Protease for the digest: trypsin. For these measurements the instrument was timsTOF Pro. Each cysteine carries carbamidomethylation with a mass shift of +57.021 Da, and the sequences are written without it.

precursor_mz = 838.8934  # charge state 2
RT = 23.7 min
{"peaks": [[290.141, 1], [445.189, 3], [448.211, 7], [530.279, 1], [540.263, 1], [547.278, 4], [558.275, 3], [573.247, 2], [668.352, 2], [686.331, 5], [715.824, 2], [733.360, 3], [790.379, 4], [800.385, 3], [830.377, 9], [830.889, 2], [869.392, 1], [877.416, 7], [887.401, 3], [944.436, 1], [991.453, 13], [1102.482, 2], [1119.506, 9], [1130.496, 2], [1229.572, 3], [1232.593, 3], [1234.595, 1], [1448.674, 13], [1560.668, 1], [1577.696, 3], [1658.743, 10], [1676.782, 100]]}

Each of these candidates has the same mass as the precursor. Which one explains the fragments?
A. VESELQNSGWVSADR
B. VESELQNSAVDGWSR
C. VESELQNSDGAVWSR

A, that is, VESELQNSGWVSADR. A count of matched b and y ions gives 19 for A, 13 for B and 14 for C.

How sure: 99%
Interpreted peaks: 290.141 y2; 448.211 y4; 547.278 y5; 733.360 y6; 790.379 y7; 877.416 y8; 991.453 y9; 1119.506 y10; 1232.593 y11; 1448.674 y13; 1577.696 y14; 445.189 b4; 558.275 b5; 686.331 b6; 800.385 b7; 887.401 b8; 944.436 b9; 1130.496 b10; 1229.572 b11; 1102.482 y10-NH3; 715.824 y13-H2O++; 1560.668 y14-NH3; 540.263 b5-H2O; 869.392 b8-H2O; 530.279 a5; 830.377 precursor-NH3++; 1676.782 precursor